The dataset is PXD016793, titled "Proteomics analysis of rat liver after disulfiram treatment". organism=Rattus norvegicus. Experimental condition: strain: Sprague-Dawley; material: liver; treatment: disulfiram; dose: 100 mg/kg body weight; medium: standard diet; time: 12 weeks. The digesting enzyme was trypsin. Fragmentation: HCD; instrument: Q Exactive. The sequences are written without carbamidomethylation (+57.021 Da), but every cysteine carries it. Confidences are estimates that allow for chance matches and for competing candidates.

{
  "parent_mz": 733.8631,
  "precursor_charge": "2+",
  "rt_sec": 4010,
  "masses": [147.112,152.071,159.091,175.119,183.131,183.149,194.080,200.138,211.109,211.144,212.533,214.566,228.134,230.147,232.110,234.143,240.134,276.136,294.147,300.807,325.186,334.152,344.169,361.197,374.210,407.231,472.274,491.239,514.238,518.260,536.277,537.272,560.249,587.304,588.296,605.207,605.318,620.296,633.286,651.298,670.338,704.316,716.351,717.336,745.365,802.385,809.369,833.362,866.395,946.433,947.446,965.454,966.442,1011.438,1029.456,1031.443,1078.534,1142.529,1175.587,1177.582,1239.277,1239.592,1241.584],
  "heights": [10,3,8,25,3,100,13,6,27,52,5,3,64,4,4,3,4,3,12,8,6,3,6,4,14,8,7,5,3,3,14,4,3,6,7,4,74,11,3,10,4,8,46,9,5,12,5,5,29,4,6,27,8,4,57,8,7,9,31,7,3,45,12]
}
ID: VQPIYGGTN(+0.98)EIM(+15.99)K
Chance of being right: 99%
Modified residues: deamidation on N9 and oxidation on M12
Calculated monoisotopic mass: 1465.7123 Da
Precursor error: -0.4 ppm
Intensity explained: 47%
Species: Rattus norvegicus
Order not fixed by the main ion series: V1-Q2, G7-T8
Fragment matches:
* 147.112 = y1
* 294.147 = y2
* 407.231 = y3
* 536.277 = y4
* 651.298 = y5
* 809.369 = y7
* 866.395 = y8
* 1029.456 = y9
* 1142.529 = y10
* 1239.592 = y11
* 620.296 = y11^2+
* 228.134 = b2
* 325.186 = b3
* 276.136 = y2-18
* 472.274 = y4-64
* 518.260 = y4-18
* 587.304 = y5-64
* 633.286 = y5-18
* 965.454 = y9-64
* 1011.438 = y9-18
* 1078.534 = y10-64
* 1175.587 = y11-64
* 588.296 = y11-64^2+
* 211.109 = b2-17
* 200.138 = a2
* 374.210 = int. PIY